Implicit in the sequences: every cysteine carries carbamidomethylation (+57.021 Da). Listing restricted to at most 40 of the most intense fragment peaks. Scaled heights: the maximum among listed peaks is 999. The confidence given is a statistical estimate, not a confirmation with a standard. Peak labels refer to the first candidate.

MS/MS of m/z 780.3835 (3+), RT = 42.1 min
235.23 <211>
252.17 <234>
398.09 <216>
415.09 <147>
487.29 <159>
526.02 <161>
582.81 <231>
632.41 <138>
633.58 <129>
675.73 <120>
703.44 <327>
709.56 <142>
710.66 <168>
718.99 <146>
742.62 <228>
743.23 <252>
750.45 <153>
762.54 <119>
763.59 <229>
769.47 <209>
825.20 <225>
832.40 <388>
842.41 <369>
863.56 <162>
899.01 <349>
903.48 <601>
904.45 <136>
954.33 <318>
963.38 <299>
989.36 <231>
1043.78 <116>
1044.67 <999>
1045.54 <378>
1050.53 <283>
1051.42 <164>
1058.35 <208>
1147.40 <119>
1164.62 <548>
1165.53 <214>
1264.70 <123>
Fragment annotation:
| m/z | ion |
|---|---|
| 487.29 | y4 |
| 703.44 | y6 |
| 832.40 | y7 |
| 903.48 | y8 |
| 1050.53 | y9 |
| 526.02 | y9^2 |
| 1164.62 | y10 |
| 582.81 | y10^2 |
| 632.41 | y11^2 |
| 675.73 | y12^2 |
| 863.56 | y15^2 |
| 899.01 | y16^2 |
| 963.38 | y17^2 |
| 1044.67 | y18^2 |
| 742.62 | y19^3 |
| 252.17 | b2 |
| 415.09 | b3 |
| 743.23 | b6 |
| 842.41 | b7 |
| 989.36 | b8 |
| 718.99 | b12^2 |
| 398.09 | b3-NH3 |
| 904.45 | y8+i |
| 1051.42 | y9+i |
| 1165.53 | y10+i |
Leading candidate: NHYQAEVFSVNFAESEEAK(+6.02)K(+6.02)
Estimated confidence: near certain, 99%
Other candidates: none
Modified residues: a heavy SILAC label on K19 and a heavy SILAC label on K20; Calculated mass: 2338.1268 Da; Precursor error: +0.8 ppm; Explained intensity: 71%; Bond coverage: 15 of 19; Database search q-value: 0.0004; Neutral mass: 2338.129 Da; Order not shown by the fragments: S15-E16, E17-K20

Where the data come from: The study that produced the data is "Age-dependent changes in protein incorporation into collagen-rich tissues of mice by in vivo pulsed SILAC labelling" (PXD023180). Species of origin: Mus musculus. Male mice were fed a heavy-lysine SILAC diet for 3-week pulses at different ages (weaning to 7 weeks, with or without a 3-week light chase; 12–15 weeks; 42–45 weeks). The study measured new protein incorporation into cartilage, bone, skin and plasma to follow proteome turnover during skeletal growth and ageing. Peptides were generated by digestion with trypsin. Fragmentation used: CID. Fragments were measured at unit resolution, so match them within 0.5 m/z.